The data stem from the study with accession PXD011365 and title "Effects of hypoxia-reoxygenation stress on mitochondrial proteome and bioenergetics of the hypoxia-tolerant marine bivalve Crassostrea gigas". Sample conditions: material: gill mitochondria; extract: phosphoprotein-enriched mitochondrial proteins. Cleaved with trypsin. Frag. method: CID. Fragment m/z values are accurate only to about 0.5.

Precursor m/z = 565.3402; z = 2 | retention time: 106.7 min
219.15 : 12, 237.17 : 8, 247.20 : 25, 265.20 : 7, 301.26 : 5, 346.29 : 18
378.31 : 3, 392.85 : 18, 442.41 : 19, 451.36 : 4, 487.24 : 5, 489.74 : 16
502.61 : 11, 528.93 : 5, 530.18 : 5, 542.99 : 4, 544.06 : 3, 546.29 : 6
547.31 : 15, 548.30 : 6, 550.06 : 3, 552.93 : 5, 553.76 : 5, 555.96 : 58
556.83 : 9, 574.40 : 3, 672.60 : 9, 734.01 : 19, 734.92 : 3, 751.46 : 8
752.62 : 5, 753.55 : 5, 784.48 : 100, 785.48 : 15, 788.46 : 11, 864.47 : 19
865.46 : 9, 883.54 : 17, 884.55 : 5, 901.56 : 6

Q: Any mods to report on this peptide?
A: No, none to report.

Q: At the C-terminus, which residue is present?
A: Arginine [R].

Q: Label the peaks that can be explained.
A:
y5 487.24
y6 574.40
y8 784.48
y8²⁺ 392.85
y9 883.54
y9²⁺ 442.41
b2 247.20
b3 346.29
b8 785.48
a2 219.15
precursor-H2O²⁺ 555.96
y9+i 884.55

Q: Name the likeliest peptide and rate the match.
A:
#1 FVVPLSAALGR [firm]

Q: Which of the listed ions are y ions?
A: y5, y6, y8 and y9.

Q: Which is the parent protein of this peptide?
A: Amino acid transporter (CGI_10018993, K1R086), residues 338 to 348 (other genes whose proteins hold it: 1).

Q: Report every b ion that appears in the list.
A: b2, b3 and b8.

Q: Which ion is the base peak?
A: m/z 784.48 is due to y8, that is, the last 8 residues (PLSAALGR), charge 1+.